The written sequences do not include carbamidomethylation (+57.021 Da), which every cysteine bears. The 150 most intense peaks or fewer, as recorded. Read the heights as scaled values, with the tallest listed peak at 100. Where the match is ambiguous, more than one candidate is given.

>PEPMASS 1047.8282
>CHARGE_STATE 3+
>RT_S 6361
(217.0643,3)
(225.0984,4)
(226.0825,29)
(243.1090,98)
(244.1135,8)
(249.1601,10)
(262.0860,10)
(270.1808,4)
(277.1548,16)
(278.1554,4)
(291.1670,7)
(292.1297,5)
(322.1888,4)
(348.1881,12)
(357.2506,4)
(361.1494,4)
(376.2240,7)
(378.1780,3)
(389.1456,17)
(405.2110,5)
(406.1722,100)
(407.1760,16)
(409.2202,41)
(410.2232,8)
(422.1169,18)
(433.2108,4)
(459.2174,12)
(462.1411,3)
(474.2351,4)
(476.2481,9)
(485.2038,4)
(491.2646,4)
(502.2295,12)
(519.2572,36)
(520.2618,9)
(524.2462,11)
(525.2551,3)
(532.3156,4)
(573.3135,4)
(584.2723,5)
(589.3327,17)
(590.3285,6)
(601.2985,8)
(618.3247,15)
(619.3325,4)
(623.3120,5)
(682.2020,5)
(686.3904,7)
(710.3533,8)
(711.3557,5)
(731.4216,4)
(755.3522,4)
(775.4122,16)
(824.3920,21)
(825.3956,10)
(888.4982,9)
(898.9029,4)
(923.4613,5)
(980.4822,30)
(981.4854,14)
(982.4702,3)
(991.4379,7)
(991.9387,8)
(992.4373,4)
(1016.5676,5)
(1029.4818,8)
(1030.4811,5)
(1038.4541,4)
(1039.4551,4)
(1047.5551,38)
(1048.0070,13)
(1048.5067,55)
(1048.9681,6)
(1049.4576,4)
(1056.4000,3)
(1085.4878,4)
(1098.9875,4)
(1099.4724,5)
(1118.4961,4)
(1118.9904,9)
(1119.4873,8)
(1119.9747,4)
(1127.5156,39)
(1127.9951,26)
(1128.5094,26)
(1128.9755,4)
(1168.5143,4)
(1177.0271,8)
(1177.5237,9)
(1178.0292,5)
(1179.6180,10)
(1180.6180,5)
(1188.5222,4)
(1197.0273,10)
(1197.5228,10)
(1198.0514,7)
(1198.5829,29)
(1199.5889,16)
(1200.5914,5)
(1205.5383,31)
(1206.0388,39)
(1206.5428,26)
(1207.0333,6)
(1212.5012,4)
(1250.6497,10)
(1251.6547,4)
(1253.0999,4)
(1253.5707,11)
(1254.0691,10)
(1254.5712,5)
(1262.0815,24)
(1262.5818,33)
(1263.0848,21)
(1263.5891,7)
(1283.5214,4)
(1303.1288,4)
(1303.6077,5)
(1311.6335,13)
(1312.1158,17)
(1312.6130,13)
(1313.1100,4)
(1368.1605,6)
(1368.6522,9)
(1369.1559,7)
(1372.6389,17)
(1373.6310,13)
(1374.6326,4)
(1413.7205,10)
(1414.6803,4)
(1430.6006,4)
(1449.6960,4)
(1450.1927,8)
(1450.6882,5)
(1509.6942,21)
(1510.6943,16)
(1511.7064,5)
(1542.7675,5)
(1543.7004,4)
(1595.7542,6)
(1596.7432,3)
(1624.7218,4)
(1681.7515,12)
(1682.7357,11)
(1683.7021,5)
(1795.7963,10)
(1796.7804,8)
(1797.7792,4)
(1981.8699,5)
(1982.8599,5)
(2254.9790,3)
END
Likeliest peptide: NQYLVLGVGT(fo)NWNGDHM(ox)AFGVNSVDSFR
Probability correct: 55%
Next best: NQYLVLGVGT(fo)NW(ox)NGDHMAFGVNSVDSFR (confidence 10%); none of these (confidence 35%)
Precursor neutral mass: 3140.463 Da
Peak identities under the best match: 225.0984 = b2-H2O; 226.0825 = b2-NH3; 243.1090 = b2; 244.1135 = b2 iso1; 249.1601 = internal-YL-CO; 270.1808 = internal-VLG; 277.1548 = internal-YL; 278.1554 = internal-YL iso1; 292.1297 = internal-QY; 322.1888 = y2; 376.2240 = internal-YLV; 378.1780 = a3; 389.1456 = b3-NH3; 405.2110 = internal-QYL; 406.1722 = b3; 407.1760 = b3 iso1; 409.2202 = y3; 410.2232 = y3 iso1; 491.2646 = a4; 502.2295 = b4-NH3; 519.2572 = b4; 520.2618 = b4 iso1; 524.2462 = y4; 590.3285 = a5; 601.2985 = b5-NH3; 618.3247 = b5; 619.3325 = b5 iso1; 623.3120 = y5; 710.3533 = y6; 711.3557 = y6 iso1; 731.4216 = b6; 824.3920 = y7; 825.3956 = y7 iso1; 923.4613 = y8; 980.4822 = y9; 981.4854 = y9 iso1; 1099.4724 = y19++; 1118.9904 = y20-H2O++; 1119.4873 = y20-H2O++ iso1; 1127.9951 = y20++; 1168.5143 = y21-H2O++; 1197.0273 = y22-H2O++; 1197.5228 = y22-H2O++ iso1; 1198.5829 = y11; 1199.5889 = y11 iso1; 1200.5914 = y11 iso2; 1253.5707 = y23-H2O++; 1254.0691 = y23-H2O++ iso1; 1254.5712 = y23-H2O++ iso2; 1303.6077 = y24-NH3++; 1312.1158 = y24++; 1312.6130 = y24++ iso1; 1313.1100 = y24++ iso2; 1450.1927 = y26++; 1450.6882 = y26++ iso1

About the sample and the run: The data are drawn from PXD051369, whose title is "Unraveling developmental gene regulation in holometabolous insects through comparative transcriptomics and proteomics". The sample was taken from Bombyx mori. Peptides were produced with trypsin as the protease. The mass spectrometer used was Orbitrap Exploris 480, with HCD as the fragmentation method.